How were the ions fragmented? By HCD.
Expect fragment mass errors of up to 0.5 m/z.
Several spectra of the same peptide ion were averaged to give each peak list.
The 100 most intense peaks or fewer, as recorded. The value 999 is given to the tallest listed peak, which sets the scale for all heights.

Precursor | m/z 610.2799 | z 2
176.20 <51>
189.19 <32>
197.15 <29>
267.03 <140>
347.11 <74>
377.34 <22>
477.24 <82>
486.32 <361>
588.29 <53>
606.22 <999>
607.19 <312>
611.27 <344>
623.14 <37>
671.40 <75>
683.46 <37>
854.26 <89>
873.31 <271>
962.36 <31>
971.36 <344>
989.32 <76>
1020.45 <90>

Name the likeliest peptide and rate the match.
TFVEHGMADGR (prob. 0.99)

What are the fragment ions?
347.11 y3, 477.24 b4, 486.32 y9^2, 588.29 y6-H2O, 606.22 y6, 607.19 y6 iso1, 671.40 b6, 854.26 y8-H2O, 873.31 b8, 971.36 y9

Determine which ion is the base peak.
That peak, m/z 606.22, is y6: the last 6 residues (GMADGR), charge 1+.

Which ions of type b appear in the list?
b4, b6 and b8.

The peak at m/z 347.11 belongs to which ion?
Ion: y3. m/z: 347.11. Corresponds to the last 3 residues (DGR), charge 1+.